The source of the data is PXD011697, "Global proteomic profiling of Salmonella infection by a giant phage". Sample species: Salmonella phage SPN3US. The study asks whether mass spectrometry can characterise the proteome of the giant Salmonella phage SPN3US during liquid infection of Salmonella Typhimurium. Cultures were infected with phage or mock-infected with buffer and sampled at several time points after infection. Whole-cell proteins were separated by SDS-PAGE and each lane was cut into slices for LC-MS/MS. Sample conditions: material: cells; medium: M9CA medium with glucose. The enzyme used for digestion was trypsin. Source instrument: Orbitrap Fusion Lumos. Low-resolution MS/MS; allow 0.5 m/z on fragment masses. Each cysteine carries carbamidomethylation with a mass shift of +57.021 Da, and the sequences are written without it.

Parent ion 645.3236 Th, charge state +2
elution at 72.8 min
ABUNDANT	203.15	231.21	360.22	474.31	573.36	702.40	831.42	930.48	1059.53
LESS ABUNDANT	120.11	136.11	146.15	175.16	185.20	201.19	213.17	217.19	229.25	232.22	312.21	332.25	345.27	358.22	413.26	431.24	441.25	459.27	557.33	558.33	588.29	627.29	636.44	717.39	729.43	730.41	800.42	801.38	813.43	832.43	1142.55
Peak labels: 175.16 -> y(1) | 232.22 -> y(2) | 345.27 -> y(3) | 474.31 -> y(4) | 573.36 -> y(5) | 702.40 -> y(6) | 831.42 -> y(7) | 930.48 -> y(8) | 1059.53 -> y(9) | 231.21 -> b(2) | 360.22 -> b(3) | 459.27 -> b(4) | 588.29 -> b(5) | 717.39 -> b(6) | 813.43 -> y(7)-H2O | 213.17 -> b(2)-H2O | 441.25 -> b(4)-H2O | 146.15 -> a(1) | 203.15 -> a(2) | 332.25 -> a(3) | 431.24 -> a(4) | 636.44 -> parent-H2O(2+) | 120.11 -> immonium F | 832.43 -> y(7) iso1
Interpretation: (+26)-FGEVEEVELGR 85%
Precursor mass error: +2.1 ppm; Intensity explained: 82%; Bond coverage: 9 of 10